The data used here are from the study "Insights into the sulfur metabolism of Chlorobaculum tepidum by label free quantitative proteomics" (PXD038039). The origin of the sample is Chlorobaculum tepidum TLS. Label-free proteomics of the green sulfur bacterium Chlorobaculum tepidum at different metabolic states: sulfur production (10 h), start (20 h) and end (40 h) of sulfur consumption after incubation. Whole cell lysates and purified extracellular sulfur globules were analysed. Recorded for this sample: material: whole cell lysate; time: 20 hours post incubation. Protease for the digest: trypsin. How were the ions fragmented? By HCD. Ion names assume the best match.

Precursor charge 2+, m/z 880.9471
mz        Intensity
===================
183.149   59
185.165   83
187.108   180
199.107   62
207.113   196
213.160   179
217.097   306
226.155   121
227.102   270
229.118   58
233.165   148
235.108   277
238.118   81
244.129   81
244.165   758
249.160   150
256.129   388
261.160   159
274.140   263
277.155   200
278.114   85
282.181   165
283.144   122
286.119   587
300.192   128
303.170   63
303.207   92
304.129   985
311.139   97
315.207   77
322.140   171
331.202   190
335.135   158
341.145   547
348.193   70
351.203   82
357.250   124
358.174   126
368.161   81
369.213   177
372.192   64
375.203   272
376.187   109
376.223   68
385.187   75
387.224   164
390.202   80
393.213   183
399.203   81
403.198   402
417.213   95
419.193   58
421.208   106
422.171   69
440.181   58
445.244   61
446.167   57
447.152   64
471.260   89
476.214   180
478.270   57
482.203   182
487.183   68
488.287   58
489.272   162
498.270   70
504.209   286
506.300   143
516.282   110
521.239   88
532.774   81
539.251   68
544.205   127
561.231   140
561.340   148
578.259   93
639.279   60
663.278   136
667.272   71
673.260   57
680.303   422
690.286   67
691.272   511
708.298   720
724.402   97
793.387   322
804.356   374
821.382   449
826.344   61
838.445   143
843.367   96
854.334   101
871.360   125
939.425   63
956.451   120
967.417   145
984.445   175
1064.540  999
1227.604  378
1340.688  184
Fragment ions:
  244.165 y2
  357.250 y3
  561.340 y5
  724.402 y6
  838.445 y7
  1064.540 y9
  532.774 y9^2+
  1227.604 y10
  1340.688 y11
  235.108 b2
  322.140 b3
  421.208 b4
  226.155 y2-18
  217.097 b2-18
  304.129 b3-18
  403.198 b4-18
  516.282 b5-18
  207.113 a2
  393.213 a4
  256.129 int. SSV-18
  274.140 int. SSV
  282.181 int. SVL-18
  300.192 int. SVL
  335.135 int. NYG
  341.145 int. PEN
  368.161 int. YGF
  376.223 int. VLY
  387.224 int. SSVL
  482.203 int. NYGF
  504.209 int. YPEN
  561.231 int. PENYG
  708.298 int. PENYGF
Possible sequences:
* FSSVLYPENYGFIPK: 99%
Formula: C86H121N17O23 | Calculated mass: 1759.8821 Da | Share of listed intensity explained: 50% | Protein: inorganic diphosphatase (ppa, Q8KE67) | Protein's organism: Chlorobaculum tepidum | Cleavage: one end was not made by the enzyme | Order not shown by the fragments: F1-S2, P7-E8, G11-F12, P14-K15